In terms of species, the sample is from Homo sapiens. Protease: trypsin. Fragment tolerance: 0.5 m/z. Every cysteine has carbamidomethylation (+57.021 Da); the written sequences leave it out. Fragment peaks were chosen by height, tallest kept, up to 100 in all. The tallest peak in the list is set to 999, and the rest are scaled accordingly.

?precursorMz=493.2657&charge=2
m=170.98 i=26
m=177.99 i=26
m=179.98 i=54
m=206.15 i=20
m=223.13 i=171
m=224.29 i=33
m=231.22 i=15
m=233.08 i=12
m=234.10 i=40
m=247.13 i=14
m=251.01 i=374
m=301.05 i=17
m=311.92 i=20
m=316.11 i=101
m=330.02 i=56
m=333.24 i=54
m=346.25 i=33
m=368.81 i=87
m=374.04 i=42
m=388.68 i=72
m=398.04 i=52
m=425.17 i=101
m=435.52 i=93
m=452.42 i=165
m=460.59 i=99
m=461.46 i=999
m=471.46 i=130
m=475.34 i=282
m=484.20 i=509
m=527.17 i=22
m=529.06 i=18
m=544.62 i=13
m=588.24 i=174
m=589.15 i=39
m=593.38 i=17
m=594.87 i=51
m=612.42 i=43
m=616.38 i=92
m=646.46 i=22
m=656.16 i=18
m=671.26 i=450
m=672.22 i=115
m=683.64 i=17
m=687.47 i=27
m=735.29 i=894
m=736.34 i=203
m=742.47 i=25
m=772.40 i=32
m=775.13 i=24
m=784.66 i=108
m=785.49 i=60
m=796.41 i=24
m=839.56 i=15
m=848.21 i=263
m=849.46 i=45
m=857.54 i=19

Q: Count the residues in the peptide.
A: 8 residues.

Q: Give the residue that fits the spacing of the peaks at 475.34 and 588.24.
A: The spacing comes out at 112.90. That corresponds to leucine or isoleucine (L/I), residue mass 113.08.

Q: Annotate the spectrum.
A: 374.04: y3 +AQR, 475.34: y4 +T, 588.24: y5 +I, 735.29: y6 +M[+15.9949], 848.21: y7 +L, 425.17: y7++, 251.01: b2 +HL, 398.04: b3 +M[+15.9949], 612.42: b5 +IT, 223.13: a2, 484.20: precursor-H2O++, 589.15: y5 iso1, 736.34: y6 iso1

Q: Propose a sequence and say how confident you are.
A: HLM[+15.9949]ITAQR (confidence 0.99)

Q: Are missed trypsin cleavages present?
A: No.

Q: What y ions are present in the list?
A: y3, y4, y5, y6 and y7.

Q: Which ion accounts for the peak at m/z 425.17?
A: The ion y7++ accounts for m/z 425.17: the last 7 residues (LMITAQR), charge 2+.